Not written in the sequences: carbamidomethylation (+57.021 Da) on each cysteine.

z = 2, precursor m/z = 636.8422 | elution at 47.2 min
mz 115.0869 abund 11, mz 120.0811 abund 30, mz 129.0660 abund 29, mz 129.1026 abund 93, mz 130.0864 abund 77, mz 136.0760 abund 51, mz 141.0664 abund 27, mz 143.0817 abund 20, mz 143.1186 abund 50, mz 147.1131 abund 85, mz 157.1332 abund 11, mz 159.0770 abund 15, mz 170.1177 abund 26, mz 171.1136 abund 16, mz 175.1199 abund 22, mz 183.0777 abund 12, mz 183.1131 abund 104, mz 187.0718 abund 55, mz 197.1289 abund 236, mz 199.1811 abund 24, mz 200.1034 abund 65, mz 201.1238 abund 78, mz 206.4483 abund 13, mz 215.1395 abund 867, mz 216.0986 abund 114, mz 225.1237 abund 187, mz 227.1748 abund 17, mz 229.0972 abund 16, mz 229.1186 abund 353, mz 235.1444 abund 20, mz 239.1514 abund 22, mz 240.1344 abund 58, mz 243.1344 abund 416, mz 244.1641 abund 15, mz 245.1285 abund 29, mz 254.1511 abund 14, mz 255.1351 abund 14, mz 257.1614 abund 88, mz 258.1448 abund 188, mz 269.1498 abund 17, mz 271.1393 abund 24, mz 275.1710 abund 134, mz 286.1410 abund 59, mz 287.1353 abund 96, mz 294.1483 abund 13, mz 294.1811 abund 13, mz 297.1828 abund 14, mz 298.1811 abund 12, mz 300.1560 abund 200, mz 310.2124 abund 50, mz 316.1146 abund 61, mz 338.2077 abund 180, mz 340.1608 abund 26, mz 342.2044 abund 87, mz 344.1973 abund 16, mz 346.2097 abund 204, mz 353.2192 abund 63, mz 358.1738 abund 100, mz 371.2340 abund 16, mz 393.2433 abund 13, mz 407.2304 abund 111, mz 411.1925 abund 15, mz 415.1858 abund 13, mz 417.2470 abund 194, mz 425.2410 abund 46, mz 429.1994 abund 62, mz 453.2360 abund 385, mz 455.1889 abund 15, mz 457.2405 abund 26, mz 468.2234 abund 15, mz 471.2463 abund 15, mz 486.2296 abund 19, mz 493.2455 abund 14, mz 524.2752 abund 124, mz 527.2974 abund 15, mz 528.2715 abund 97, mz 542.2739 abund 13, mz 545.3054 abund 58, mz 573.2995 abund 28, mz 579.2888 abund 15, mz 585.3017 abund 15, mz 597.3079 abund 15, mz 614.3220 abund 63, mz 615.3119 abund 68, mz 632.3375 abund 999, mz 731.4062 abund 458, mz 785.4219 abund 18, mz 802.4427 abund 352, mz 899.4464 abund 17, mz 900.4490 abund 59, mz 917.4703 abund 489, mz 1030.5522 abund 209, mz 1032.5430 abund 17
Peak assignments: 147.1131 -> y1; 275.1710 -> y2; 346.2097 -> y3; 417.2470 -> y4; 545.3054 -> y5; 632.3375 -> y6; 731.4062 -> y7; 802.4427 -> y8; 917.4703 -> y9; 1030.5522 -> y10; 243.1344 -> b2; 471.2463 -> b4; 129.1026 -> y1-H2O; 130.0864 -> y1-NH3; 257.1614 -> y2-H2O; 258.1448 -> y2-NH3; 614.3220 -> y6-H2O; 615.3119 -> y6-NH3; 785.4219 -> y8-NH3; 900.4490 -> y9-NH3; 225.1237 -> b2-H2O; 338.2077 -> b3-H2O; 453.2360 -> b4-H2O; 524.2752 -> b5-H2O; 215.1395 -> a2; 115.0869 -> internal AA-CO; 143.0817 -> internal AA; 143.1186 -> internal AV-CO; 159.0770 -> internal DA-CO; 171.1136 -> internal AV; 187.0718 -> internal DA; 199.1811 -> internal LL-CO; 200.1034 -> internal QA; 201.1238 -> internal LD-CO; 216.0986 -> internal SQ; 227.1748 -> internal LL; 229.1186 -> internal LD; 271.1393 -> internal QAA; 286.1410 -> internal DAV; 287.1353 -> internal SQA; 300.1560 -> internal LDA; 342.2044 -> internal LLD; 358.1738 -> internal SQAA
Suggested sequence: ELLDAVSQAAQK, almost certain, 99%
Formula: C54H93N15O20 | Precursor error: -1.8 ppm | Intensity explained: 82% | Protein match: Amyloid-beta A4 precursor protein-binding family B member 3 (APBB3, O95704) | Residues: 279-290 | Species: Homo sapiens | Neutral mass: 1271.670 Da | Order taken from the database: E1-L2

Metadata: The origin of the sample is Homo sapiens. These are HCD spectra.